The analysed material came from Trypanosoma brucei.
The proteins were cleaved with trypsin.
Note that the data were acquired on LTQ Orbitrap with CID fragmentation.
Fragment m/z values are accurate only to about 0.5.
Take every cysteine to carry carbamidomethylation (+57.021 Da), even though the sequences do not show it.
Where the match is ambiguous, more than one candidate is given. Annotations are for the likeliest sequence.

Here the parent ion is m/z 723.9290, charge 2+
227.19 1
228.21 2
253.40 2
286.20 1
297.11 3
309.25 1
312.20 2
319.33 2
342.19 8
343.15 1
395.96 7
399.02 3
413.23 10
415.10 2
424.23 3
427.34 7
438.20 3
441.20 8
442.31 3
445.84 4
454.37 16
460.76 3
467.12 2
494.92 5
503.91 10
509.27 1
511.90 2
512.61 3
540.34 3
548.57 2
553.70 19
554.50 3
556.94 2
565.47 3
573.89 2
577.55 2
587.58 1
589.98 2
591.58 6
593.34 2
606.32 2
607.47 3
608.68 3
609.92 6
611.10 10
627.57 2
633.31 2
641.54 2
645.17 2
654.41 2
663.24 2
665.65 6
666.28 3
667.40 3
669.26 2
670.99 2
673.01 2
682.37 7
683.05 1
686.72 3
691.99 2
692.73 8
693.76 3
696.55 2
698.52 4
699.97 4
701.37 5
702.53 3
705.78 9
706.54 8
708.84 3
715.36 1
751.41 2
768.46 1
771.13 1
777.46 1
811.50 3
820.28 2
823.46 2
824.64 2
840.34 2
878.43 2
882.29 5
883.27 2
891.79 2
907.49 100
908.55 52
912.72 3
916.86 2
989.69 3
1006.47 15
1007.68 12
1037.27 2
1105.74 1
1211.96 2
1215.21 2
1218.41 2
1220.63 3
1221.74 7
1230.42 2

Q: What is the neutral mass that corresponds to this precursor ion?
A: The m/z less the proton mass (1.00728), all multiplied by 2, is 1445.843 Da.

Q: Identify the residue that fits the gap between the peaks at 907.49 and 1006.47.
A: The observed gap, 98.98, agrees with the residue mass of valine (V), 99.07.

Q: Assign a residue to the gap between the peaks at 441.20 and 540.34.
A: Subtraction gives 99.14, which matches the residue mass of valine (V) (99.07).

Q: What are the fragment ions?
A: {"907.49": "y7", "908.55": "y7 isotope", "553.70": "y9++", "454.37": "y7++", "1006.47": "y8", "413.23": "a4", "611.10": "y10++", "503.91": "y8++", "342.19": "b3", "441.20": "b4", "682.37": "y5", "442.31": "b4 isotope", "540.34": "b5", "1220.63": "y10"}

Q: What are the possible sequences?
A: LLDVVPKEIHQR
Confidence in the match: near certain, 99%

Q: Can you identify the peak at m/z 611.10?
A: m/z: 611.10 | Ion: y10++ | Description: the last 10 residues (DVVPKEIHQR), charge 2+

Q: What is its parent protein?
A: fructose-bisphosphatase (Tb09.211.0540, Q38EA4), residues 305 to 316.